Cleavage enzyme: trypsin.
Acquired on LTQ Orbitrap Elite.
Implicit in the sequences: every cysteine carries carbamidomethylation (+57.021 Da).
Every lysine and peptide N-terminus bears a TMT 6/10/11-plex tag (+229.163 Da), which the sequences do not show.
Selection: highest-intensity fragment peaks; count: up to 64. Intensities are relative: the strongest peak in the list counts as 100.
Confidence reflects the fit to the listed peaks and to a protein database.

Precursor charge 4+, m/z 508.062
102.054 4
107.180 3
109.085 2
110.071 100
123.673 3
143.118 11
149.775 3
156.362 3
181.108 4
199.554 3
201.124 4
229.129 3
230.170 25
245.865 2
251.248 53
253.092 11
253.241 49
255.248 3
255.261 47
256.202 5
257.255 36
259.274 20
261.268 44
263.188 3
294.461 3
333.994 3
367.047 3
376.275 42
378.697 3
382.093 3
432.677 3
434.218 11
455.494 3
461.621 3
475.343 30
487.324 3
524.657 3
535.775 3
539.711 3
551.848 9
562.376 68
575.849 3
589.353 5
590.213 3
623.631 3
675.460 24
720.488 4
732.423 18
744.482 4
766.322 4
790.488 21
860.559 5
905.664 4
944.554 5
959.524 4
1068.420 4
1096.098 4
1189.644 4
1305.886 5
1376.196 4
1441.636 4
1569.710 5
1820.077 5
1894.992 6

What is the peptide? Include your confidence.
  TKATLEHDISVK [99%]

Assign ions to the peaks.
102.054 → imm(E)
110.071 → imm(H)
230.170 → tag ion
376.275 → y_1
475.343 → y_2
487.324 → b_5^2
551.848 → b_6^2
562.376 → y_3
675.460 → y_4
790.488 → y_5
860.559 → b_4

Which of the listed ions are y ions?
y1, y2, y3, y4 and y5.

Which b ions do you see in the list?
b4, b5 and b6.

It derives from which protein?
Tektin (MGAL_10B037938, A0A8B6HQ37), residues 445 to 456.

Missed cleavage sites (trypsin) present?
After K2; 1 in total.